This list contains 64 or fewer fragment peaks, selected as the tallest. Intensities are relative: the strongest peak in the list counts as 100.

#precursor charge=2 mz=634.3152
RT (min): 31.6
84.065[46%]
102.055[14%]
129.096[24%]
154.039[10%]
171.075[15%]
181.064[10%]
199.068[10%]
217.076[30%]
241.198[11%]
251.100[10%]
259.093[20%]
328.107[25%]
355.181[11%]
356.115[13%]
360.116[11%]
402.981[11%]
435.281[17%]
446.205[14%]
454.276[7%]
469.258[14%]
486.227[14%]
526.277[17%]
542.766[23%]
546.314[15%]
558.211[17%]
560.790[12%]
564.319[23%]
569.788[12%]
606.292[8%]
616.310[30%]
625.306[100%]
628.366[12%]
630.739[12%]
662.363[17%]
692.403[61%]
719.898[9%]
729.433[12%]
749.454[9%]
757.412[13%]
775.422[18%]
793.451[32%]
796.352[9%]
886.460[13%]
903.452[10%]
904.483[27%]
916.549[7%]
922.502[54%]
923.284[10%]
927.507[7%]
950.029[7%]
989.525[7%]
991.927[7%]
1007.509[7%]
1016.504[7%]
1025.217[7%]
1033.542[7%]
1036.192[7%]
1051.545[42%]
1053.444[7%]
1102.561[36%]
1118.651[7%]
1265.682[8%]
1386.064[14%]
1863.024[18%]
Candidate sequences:
- ESEETKERLF	0.99
Calculated mass: 1266.6092 Da
Error: +5.2 ppm
Intensity explained: 45%
Organism: Homo sapiens
Precursor neutral mass: 1266.616 Da
Explained peaks: 102.055: a1 | 199.068: b2-H2O | 259.093: internal EE | 486.227: b8-H2O^2 | 526.277: y8^2 | 542.766: b9-H2O^2 | 546.314: y4-H2O | 558.211: b5-H2O | 560.790: y9-H2O^2 | 564.319: y4 | 569.788: y9^2 | 625.306: parent-H2O^2 | 692.403: y5 | 793.451: y6 | 904.483: y7-H2O | 922.502: y7 | 1033.542: y8-H2O | 1051.545: y8

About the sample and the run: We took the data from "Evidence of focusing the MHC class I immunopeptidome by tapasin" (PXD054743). The specimen is from Homo sapiens. Conditions of this sample: strain: LCL 721.220; material: B-lymphoblast cell line; genotype: HLA-B*44:05 with tapasin; extract: MHC class I immunoaffinity purified peptides, acid eluted; fraction: 4. Was there a digestion step? No, the peptides were measured without protease treatment. The instrument in this experiment was TripleTOF 5600.